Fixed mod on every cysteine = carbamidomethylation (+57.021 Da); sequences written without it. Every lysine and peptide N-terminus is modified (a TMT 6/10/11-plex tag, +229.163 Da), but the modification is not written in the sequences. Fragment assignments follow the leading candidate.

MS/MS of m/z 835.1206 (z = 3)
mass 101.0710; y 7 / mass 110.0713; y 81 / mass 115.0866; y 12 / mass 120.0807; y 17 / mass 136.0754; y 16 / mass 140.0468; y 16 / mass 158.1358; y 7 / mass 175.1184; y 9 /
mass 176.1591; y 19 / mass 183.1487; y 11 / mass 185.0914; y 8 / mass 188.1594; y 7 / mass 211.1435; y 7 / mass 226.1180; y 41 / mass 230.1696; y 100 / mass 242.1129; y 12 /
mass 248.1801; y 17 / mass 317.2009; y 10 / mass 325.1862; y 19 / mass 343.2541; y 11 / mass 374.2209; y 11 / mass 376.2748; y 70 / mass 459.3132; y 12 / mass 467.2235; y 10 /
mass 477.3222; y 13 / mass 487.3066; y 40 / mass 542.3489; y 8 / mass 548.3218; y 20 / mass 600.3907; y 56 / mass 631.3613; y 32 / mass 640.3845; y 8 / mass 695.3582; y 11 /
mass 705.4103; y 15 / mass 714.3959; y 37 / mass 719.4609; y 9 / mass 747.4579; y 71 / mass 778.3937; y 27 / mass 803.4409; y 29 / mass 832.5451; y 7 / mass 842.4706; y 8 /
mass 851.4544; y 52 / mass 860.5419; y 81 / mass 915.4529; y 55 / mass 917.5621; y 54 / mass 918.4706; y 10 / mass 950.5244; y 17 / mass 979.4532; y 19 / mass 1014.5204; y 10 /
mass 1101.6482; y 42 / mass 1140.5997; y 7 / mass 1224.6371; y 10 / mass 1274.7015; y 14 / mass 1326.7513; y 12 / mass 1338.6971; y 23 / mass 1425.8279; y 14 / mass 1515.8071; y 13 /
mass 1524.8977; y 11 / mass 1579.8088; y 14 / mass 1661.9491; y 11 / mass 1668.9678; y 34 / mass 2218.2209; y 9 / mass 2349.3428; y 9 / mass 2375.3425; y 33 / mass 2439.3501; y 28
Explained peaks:
* 376.2748 = y1
* 548.3218 = y3
* 695.3582 = y4
* 979.4532 = y6
* 317.2009 = b1
* 374.2209 = b2
* 487.3066 = b3
* 600.3907 = b4
* 747.4579 = b5
* 860.5419 = b6
* 917.5621 = b7
* 1101.6482 = b9
* 1326.7513 = b11
* 1425.8279 = b12
* 1524.8977 = b13
* 1661.9491 = b14
* 631.3613 = y4-CH4SO
* 778.3937 = y5-CH4SO
* 915.4529 = y6-CH4SO
* 1014.5204 = y7-CH4SO
* 1338.6971 = y10-CH4SO
* 1579.8088 = y13-CH4SO
* 459.3132 = a3
* 719.4609 = a5
* 832.5451 = a6
* 185.0914 = internal PS
* 226.1180 = internal PQ
* 242.1129 = internal GPS
* 325.1862 = internal PQV
* 101.0710 = imm. Q
* 110.0713 = imm. H
* 120.0807 = imm. F
* 230.1696 = tag ion
Proposed sequence: SGIIFIGPSPQVVHM[Oxidation]M[Oxidation]GDK [99%]
Modifications: oxidation on M15 and oxidation on M16
Molecular formula: C106[13C]8H185N25[15N]2O31S2
Calculated mass: 2502.3380 Da
Error: +0.8 ppm
Cleavages seen: 15 of 18
Protein's organism: Nematostella vectensis
Neutral mass: 2502.340 Da
Order taken from the database: P8-S9, P10-Q11, G17-D18

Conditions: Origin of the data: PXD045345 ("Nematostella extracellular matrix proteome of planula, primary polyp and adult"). Sampled organism(s): Nematostella vectensis. Experimental condition: material: decellularized mesoglea (extracellular matrix). The protein sample was treated with trypsin for digestion. MS used: Q Exactive.